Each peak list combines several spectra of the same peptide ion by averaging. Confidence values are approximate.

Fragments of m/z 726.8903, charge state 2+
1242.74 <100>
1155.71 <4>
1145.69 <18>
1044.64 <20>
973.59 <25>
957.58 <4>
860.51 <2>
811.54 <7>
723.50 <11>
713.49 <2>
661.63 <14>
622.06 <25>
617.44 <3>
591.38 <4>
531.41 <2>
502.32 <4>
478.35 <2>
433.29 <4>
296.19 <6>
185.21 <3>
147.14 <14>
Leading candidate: LPPTAYSALSSAFK
Conf.: 90%
Modified residues: none; Formula: C68H105N15O20; Share of listed intensity explained: 84%; Order not fixed by the main ion series: L1-P2, Y6-S7, A8-F13
Fragment assignments: y1+ (147.14); y9-H2O++ (478.35); y12++ (622.06); y13-H2O++ (661.63); b7-NH3+ (713.49); y7+ (723.50); y9+ (973.59); y10+ (1044.64); y11+ (1145.69); y12+ (1242.74)

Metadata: The sample was sourced from Zea mays. Precursor fragmentation: HCD. Expect fragment mass errors of up to 0.5 m/z.